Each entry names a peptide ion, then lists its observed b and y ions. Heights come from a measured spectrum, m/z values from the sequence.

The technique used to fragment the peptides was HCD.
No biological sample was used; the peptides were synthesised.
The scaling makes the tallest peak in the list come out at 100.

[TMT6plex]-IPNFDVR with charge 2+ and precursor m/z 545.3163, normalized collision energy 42
Mz: 175.119 int: 29 annotation: y1, Mz: 274.187 int: 100 annotation: y2, Mz: 343.254 int: 36 annotation: b1,
Mz: 554.350 int: 9 annotation: b3, Mz: 650.326 int: 1 annotation: y5, Mz: 747.378 int: 15 annotation: y6,
Mz: 816.445 int: 11 annotation: b5

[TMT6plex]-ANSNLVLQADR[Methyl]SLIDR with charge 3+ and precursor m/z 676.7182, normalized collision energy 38
Mz: 175.119 int: 100 annotation: y1, Mz: 290.146 int: 5 annotation: y2, Mz: 301.207 int: 11 annotation: b1,
Mz: 387.235 int: 42 annotation: y6 2+, Mz: 403.230 int: 3 annotation: y3, Mz: 415.250 int: 9 annotation: b2,
Mz: 480.267 int: 1 annotation: y8 2+, Mz: 502.282 int: 6 annotation: b3, Mz: 516.314 int: 3 annotation: y4,
Mz: 544.296 int: 1 annotation: y9 2+, Mz: 600.838 int: 2 annotation: y10 2+, Mz: 603.346 int: 9 annotation: y5,
Mz: 616.325 int: 38 annotation: b4, Mz: 650.373 int: 2 annotation: y11 2+, Mz: 706.915 int: 2 annotation: y12 2+,
Mz: 713.404 int: 3 annotation: b11 2+, Mz: 729.409 int: 34 annotation: b5, Mz: 756.920 int: 2 annotation: b12 2+,
Mz: 763.936 int: 2 annotation: y13 2+, Mz: 773.463 int: 2 annotation: y6, Mz: 807.452 int: 2 annotation: y14 2+,
Mz: 813.462 int: 6 annotation: b13 2+, Mz: 828.478 int: 18 annotation: b6, Mz: 864.474 int: 5 annotation: y15 2+,
Mz: 870.004 int: 3 annotation: b14 2+, Mz: 927.518 int: 29 annotation: b15 2+, Mz: 941.562 int: 6 annotation: b7,
Mz: 1069.620 int: 1 annotation: b8, Mz: 1140.657 int: 2 annotation: b9, Mz: 1255.684 int: 4 annotation: b10

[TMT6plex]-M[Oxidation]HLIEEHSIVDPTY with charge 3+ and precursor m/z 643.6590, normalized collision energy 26
Mz: 182.081 int: 39 annotation: y1, Mz: 283.129 int: 8 annotation: y2, Mz: 314.178 int: 3 annotation: b3 2+,
Mz: 370.720 int: 3 annotation: b4 2+, Mz: 380.182 int: 16 annotation: y3, Mz: 435.241 int: 2 annotation: b5 2+,
Mz: 495.209 int: 4 annotation: y4, Mz: 499.763 int: 2 annotation: b6 2+, Mz: 514.265 int: 2 annotation: b2,
Mz: 568.292 int: 16 annotation: b7 2+, Mz: 611.808 int: 21 annotation: b8 2+, Mz: 627.349 int: 5 annotation: b3,
Mz: 668.350 int: 16 annotation: b9 2+, Mz: 717.884 int: 23 annotation: b10 2+, Mz: 740.433 int: 2 annotation: b4,
Mz: 775.398 int: 100 annotation: b11 2+, Mz: 776.886 int: 8 annotation: y13 2+, Mz: 823.924 int: 5 annotation: b12 2+,
Mz: 869.475 int: 4 annotation: b5, Mz: 874.448 int: 11 annotation: b13 2+

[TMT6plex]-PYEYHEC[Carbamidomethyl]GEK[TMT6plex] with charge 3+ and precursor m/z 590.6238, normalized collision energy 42
Mz: 361.689 int: 1 annotation: y4 2+, Mz: 376.276 int: 32 annotation: y1, Mz: 460.229 int: 10 annotation: b5 2+,
Mz: 490.286 int: 22 annotation: b2, Mz: 494.740 int: 5 annotation: y6 2+, Mz: 505.318 int: 8 annotation: y2,
Mz: 524.750 int: 6 annotation: b6 2+, Mz: 562.340 int: 37 annotation: y3, Mz: 604.766 int: 1 annotation: b7 2+,
Mz: 619.329 int: 100 annotation: b3, Mz: 697.798 int: 1 annotation: b9 2+, Mz: 722.370 int: 34 annotation: y4,
Mz: 782.392 int: 58 annotation: b4, Mz: 851.413 int: 20 annotation: y5, Mz: 919.451 int: 4 annotation: b5,
Mz: 988.472 int: 4 annotation: y6, Mz: 1048.494 int: 2 annotation: b6

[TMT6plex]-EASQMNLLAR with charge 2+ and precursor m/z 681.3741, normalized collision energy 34
Mz: 175.119 int: 100 annotation: y1, Mz: 246.156 int: 12 annotation: y2, Mz: 359.213 int: 53 annotation: b1,
Mz: 430.250 int: 25 annotation: b2, Mz: 472.324 int: 8 annotation: y4, Mz: 517.282 int: 15 annotation: b3,
Mz: 586.367 int: 7 annotation: y5, Mz: 645.341 int: 51 annotation: b4, Mz: 717.408 int: 10 annotation: y6,
Mz: 776.381 int: 23 annotation: b5, Mz: 845.466 int: 8 annotation: y7, Mz: 890.424 int: 44 annotation: b6,
Mz: 932.498 int: 18 annotation: y8, Mz: 1003.508 int: 68 annotation: b7, Mz: 1116.592 int: 18 annotation: b8,
Mz: 1187.629 int: 17 annotation: b9

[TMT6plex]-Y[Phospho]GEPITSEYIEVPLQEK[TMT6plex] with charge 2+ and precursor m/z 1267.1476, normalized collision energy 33
Mz: 376.276 int: 25 annotation: y1, Mz: 473.200 int: 11 annotation: b1, Mz: 505.318 int: 13 annotation: y2,
Mz: 530.221 int: 4 annotation: b2, Mz: 633.377 int: 13 annotation: y3, Mz: 659.264 int: 48 annotation: b3,
Mz: 746.461 int: 3 annotation: y4, Mz: 756.317 int: 3 annotation: b4, Mz: 843.514 int: 100 annotation: y5,
Mz: 869.401 int: 19 annotation: b5, Mz: 942.582 int: 17 annotation: y6, Mz: 970.448 int: 3 annotation: b6,
Mz: 1057.480 int: 2 annotation: b7, Mz: 1071.625 int: 13 annotation: y7, Mz: 1184.709 int: 6 annotation: y8,
Mz: 1186.523 int: 9 annotation: b8, Mz: 1347.772 int: 6 annotation: y9, Mz: 1349.586 int: 7 annotation: b9,
Mz: 1462.670 int: 7 annotation: b10, Mz: 1476.815 int: 2 annotation: y10, Mz: 1563.847 int: 4 annotation: y11,
Mz: 1591.713 int: 12 annotation: b11, Mz: 1664.894 int: 4 annotation: y12, Mz: 1690.781 int: 14 annotation: b12,
Mz: 1875.031 int: 5 annotation: y14

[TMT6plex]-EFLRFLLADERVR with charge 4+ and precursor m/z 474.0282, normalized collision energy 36
Mz: 175.119 int: 7 annotation: y1, Mz: 215.648 int: 7 annotation: y3 2+, Mz: 274.187 int: 4 annotation: y2,
Mz: 280.169 int: 100 annotation: y4 2+, Mz: 359.213 int: 3 annotation: b1, Mz: 388.237 int: 4 annotation: b4 2+,
Mz: 429.743 int: 3 annotation: y7 2+, Mz: 461.771 int: 2 annotation: b5 2+, Mz: 486.285 int: 2 annotation: y8 2+,
Mz: 506.281 int: 4 annotation: b2, Mz: 518.313 int: 5 annotation: b6 2+, Mz: 540.642 int: 2 annotation: b11 3+,
Mz: 559.819 int: 3 annotation: y9 2+, Mz: 574.855 int: 4 annotation: b7 2+, Mz: 610.374 int: 3 annotation: b8 2+,
Mz: 667.887 int: 38 annotation: b9 2+

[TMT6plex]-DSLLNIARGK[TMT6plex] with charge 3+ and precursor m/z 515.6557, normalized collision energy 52
Mz: 295.203 int: 2 annotation: y3 2+, Mz: 330.721 int: 3 annotation: y4 2+, Mz: 345.197 int: 51 annotation: b1,
Mz: 376.276 int: 15 annotation: y1, Mz: 387.263 int: 2 annotation: y5 2+, Mz: 432.229 int: 100 annotation: b2,
Mz: 433.297 int: 48 annotation: y2, Mz: 444.285 int: 2 annotation: y6 2+, Mz: 500.827 int: 2 annotation: y7 2+,
Mz: 545.313 int: 89 annotation: b3, Mz: 600.885 int: 2 annotation: y9 2+, Mz: 658.397 int: 33 annotation: b4,
Mz: 660.435 int: 2 annotation: y4, Mz: 772.440 int: 29 annotation: b5, Mz: 885.524 int: 2 annotation: b6,
Mz: 887.562 int: 3 annotation: y6, Mz: 956.561 int: 1 annotation: b7, Mz: 1000.646 int: 1 annotation: y7

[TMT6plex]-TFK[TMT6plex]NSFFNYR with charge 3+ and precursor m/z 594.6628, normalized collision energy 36
Mz: 175.119 int: 71 annotation: y1, Mz: 331.218 int: 21 annotation: b1, Mz: 338.182 int: 11 annotation: y2,
Mz: 418.276 int: 19 annotation: b3 2+, Mz: 452.225 int: 9 annotation: y3, Mz: 475.297 int: 24 annotation: b4 2+,
Mz: 478.286 int: 9 annotation: b2, Mz: 518.813 int: 59 annotation: b5 2+, Mz: 592.347 int: 82 annotation: b6 2+,
Mz: 599.294 int: 15 annotation: y4, Mz: 652.851 int: 16 annotation: y8 2+, Mz: 665.882 int: 58 annotation: b7 2+,
Mz: 722.903 int: 100 annotation: b8 2+, Mz: 726.385 int: 41 annotation: y9 2+, Mz: 746.362 int: 14 annotation: y5,
Mz: 804.435 int: 48 annotation: b9 2+, Mz: 833.394 int: 17 annotation: y6, Mz: 947.437 int: 21 annotation: y7

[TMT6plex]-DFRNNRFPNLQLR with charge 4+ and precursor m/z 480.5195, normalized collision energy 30
Mz: 175.119 int: 4 annotation: y1, Mz: 288.203 int: 2 annotation: y2, Mz: 324.687 int: 1 annotation: b3 2+,
Mz: 344.856 int: 1 annotation: b6 3+, Mz: 345.197 int: 42 annotation: b1, Mz: 370.724 int: 1 annotation: y6 2+,
Mz: 416.262 int: 3 annotation: y3, Mz: 464.244 int: 1 annotation: b9 3+, Mz: 525.627 int: 100 annotation: y12 3+,
Mz: 529.346 int: 2 annotation: y4, Mz: 544.625 int: 4 annotation: b11 3+, Mz: 636.352 int: 2 annotation: y10 2+,
Mz: 740.441 int: 2 annotation: y6